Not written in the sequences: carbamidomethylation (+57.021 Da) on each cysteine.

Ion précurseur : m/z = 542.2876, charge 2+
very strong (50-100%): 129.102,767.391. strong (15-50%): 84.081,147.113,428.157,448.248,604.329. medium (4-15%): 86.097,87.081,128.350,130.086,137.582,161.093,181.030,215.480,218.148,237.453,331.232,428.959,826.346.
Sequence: STKYASDLAK
ID confidence: 99%
Other possibilities: none found
Modifications: none
Theoretical neutral mass: 1082.5608 Da
Error: -0.1 ppm
Share of listed intensity explained: 76%
Backbone bonds with an ion: 6 of 9
Source protein: 2-oxoglutarate dehydrogenase E1 component (sucA, A0ABM5LXN8)
Position in protein: 409-418
Taxon: Bacillus atrophaeus
Order not shown by the fragments: S1-T2, A5-D7
Fragment assignments: imm. K-NH3 (84.081) | imm. L/I (86.097) | y1-H2O (129.102) | y1-NH3 (130.086) | y1 (147.113) | a2 (161.093) | y2 (218.148) | y3 (331.232) | y8 2+ (448.248) | y6 (604.329) | y7 (767.391)

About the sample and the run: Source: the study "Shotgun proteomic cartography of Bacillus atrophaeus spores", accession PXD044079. Sample source (organism): Bacillus atrophaeus ATCC 9372. Conditions of this sample: strain: ATCC 9372; material: spores; extract: SDS-PAGE single band, trypsin digest. Digestion protease: trypsin. The data come from Q Exactive HF.